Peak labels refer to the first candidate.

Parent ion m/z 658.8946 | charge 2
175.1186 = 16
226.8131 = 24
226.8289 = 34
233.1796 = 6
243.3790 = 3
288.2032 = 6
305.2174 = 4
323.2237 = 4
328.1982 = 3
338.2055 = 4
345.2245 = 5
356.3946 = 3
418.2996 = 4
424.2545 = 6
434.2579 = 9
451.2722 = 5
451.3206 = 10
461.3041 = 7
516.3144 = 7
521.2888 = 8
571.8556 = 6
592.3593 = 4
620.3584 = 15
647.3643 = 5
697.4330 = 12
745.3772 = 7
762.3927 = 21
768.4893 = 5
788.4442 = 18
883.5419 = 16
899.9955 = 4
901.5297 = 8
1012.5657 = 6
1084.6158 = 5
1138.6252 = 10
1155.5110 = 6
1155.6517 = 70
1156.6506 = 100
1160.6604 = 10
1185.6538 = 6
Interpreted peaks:
| m/z | ion |
|---|---|
| 175.1186 | y1 |
| 345.2245 | y3 |
| 697.4330 | y7 |
| 883.5419 | y9 |
| 434.2579 | b1 |
| 521.2888 | b2 |
| 620.3584 | b3 |
| 788.4442 | b5 |
| 901.5297 | b6 |
| 328.1982 | y3-NH3 |
| 592.3593 | a3 |
| 424.2545 | PAIAA internal |
Candidate peptides:
* [+304.2071]-ESVPAIAAVR [secure]
Formula: C52[13C]7H102N14[15N]2O17 | Mass error: -2.9 ppm | Intensity explained: 24% | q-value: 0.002 | Measured neutral mass: 1315.775 Da

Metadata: Enzymatic digestion was performed using trypsin. Spectrometer: Orbitrap Fusion Lumos.